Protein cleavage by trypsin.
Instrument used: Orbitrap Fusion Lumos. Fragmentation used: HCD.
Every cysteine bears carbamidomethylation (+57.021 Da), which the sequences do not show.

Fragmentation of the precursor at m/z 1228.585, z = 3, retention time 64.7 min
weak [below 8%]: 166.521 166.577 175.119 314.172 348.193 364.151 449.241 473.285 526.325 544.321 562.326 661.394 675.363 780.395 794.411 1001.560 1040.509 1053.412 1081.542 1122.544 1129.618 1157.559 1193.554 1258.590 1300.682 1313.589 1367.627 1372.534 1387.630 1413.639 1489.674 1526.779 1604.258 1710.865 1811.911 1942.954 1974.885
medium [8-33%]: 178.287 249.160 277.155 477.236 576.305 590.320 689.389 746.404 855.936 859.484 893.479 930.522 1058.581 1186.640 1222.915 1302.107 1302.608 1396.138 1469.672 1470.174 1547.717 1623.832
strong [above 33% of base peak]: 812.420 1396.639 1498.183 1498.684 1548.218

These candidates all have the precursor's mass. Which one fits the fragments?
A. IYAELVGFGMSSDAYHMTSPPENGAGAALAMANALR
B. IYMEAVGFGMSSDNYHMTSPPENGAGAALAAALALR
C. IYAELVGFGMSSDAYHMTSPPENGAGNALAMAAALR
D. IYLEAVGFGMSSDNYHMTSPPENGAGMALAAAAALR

Answer: A
Totals of matched b and y ions: 37 for A, 2 for B, 32 for C and 15 for D.

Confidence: high, 99%
Explained peaks:
y(1)	175.119
a(2)	249.160
b(2)	277.155
internal-AEL	314.172
b(3)	348.193
internal-YAE	364.151
a(4)	449.241
y(4)	473.285
b(4)	477.236
y(5)	544.321
a(5)	562.326
b(5)	590.320
a(6)	661.394
y(6)	675.363
b(6)	689.389
b(7)	746.404
y(17)++	812.420
y(18)++	855.936
y(8)	859.484
b(8)	893.479
y(9)	930.522
y(10)	1001.560
y(21)++	1040.509
y(11)	1058.581
b(10)	1081.542
y(12)	1129.618
y(23)++	1157.559
y(13)	1186.640
parent-NH3+++	1222.915
y(25)++	1258.590
y(14)	1300.682
y(26)++	1302.107
y(26)++ iso1	1302.608
b(25)++	1313.589
y(27)++	1367.627
y(28)-NH3++	1387.630
y(28)++	1396.138
y(28)++ iso1	1396.639
b(29)++	1469.672
b(29)++ iso1	1470.174
y(30)-NH3++	1489.674
y(30)++	1498.183
y(30)++ iso1	1498.684
y(16)	1526.779
y(31)++	1547.717
y(31)++ iso1	1548.218
y(32)++	1604.258
y(17)	1623.832
y(18)	1710.865
y(19)	1811.911
y(20)	1942.954